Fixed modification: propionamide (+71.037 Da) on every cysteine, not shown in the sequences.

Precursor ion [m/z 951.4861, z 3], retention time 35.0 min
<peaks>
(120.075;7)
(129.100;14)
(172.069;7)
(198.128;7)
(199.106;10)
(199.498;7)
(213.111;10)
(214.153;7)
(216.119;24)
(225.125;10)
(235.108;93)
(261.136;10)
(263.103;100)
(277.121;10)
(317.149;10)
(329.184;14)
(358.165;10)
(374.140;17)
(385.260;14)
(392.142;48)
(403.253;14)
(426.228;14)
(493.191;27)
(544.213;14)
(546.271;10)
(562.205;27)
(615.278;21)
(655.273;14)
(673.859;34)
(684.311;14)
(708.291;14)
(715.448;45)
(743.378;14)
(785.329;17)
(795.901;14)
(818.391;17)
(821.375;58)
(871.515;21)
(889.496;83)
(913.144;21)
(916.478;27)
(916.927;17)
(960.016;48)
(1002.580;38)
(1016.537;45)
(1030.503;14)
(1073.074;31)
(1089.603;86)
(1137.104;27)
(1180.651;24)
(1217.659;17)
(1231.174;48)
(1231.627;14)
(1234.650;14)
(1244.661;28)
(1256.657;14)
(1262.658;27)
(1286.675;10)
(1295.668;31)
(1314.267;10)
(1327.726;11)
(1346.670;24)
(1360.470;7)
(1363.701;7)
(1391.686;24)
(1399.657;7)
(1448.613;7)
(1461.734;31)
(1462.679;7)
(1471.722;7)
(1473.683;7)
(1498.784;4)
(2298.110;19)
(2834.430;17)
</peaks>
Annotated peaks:
715.448 y6
889.496 y7
1002.580 y8
1089.603 y9
1217.659 y10
673.859 y11++
1461.734 y12
795.901 y13++
916.478 y15++
960.016 y16++
1016.537 y17++
1073.074 y18++
1137.104 y19++
1180.651 y20++
1231.174 y21++
1295.668 y22++
913.144 y23+++
263.103 b2
392.142 b3
493.191 b4
708.291 b6
821.375 b7
1262.658 b11
1391.686 b12
818.391 b14++
129.100 y1-H2O
1286.675 y22-H2O++
374.140 b3-H2O
562.205 b5-H2O
1244.661 b11-H2O
916.927 b16-H2O++
235.108 a2
1363.701 a12
329.184 int. SQL
Likeliest peptide: DFETSQLLSKIEDEQSLCAQLQKK, probability 99%
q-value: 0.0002
Protein: Myosin-7B (LOC127361202, A0A8P4GME8)

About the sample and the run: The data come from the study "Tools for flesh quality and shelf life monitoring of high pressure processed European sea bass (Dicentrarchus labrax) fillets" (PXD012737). Organism(s): Dicentrarchus labrax. The study tests how high pressure processing (600 MPa, 25 °C, 5 min) affects the quality and shelf life of European sea bass fillets stored at 2 °C, compared with unprocessed control fillets. Label-free SWATH-MS proteomics was run on pooled myofibrillar and sarcoplasmic protein extracts from control and processed fillets after short-term and long-term storage. The sample: run type: pooled QC. Enzyme used for proteolysis: trypsin. Data acquired on TripleTOF 5600.